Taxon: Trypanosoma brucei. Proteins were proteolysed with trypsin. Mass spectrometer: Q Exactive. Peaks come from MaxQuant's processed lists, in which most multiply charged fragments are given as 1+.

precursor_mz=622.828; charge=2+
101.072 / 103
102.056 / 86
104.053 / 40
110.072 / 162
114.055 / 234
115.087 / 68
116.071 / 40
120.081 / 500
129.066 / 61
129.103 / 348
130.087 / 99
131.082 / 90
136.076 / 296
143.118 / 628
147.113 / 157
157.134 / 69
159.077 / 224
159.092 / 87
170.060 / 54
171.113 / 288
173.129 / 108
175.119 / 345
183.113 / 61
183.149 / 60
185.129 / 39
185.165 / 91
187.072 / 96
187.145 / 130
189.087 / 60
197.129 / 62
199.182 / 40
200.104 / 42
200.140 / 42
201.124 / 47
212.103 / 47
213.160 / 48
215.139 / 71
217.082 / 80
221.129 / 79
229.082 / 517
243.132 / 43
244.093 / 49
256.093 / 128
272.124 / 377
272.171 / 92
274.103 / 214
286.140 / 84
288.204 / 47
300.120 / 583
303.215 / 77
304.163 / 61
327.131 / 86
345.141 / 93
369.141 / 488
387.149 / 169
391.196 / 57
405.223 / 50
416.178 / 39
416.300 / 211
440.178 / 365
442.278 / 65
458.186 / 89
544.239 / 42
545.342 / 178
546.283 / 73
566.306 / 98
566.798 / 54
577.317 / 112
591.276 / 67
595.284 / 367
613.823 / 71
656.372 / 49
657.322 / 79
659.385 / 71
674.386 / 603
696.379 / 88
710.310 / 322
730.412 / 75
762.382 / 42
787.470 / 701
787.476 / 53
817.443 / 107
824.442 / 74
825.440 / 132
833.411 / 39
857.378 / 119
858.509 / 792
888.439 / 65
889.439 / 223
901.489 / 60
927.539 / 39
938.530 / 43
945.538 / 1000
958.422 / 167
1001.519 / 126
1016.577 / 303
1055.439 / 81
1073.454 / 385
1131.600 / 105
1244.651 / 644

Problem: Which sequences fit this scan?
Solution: [+42.0106]-ADASALEELRK, 0.99

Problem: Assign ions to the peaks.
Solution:
147.113  y1
303.215  y2
416.300  y3
545.342  y4
674.386  y5
787.470  y6
858.509  y7
945.538  y8
1016.577  y9
1131.600  y10
566.306  y10++
114.055  b1
229.082  b2
300.120  b3
387.149  b4
458.186  b5
129.103  y1-H2O
130.087  y1-NH3
656.372  y5-H2O
369.141  b4-H2O
440.178  b5-H2O
272.124  a3
613.823  prec-H2O++
1244.651  prec
131.082  int. AS-CO
157.134  int. AL-CO
159.077  int. AS
185.129  int. AL
187.072  int. DA
256.093  int. DAS-H2O
274.103  int. DAS
345.141  int. DASA
102.056  imm(E)

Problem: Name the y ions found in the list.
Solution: y1, y2, y3, y4, y5, y6, y7, y8, y9 and y10.

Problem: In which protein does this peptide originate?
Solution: MPN domain-containing protein (Tb03.1J15.630, Q57XW1), residues 2 to 12.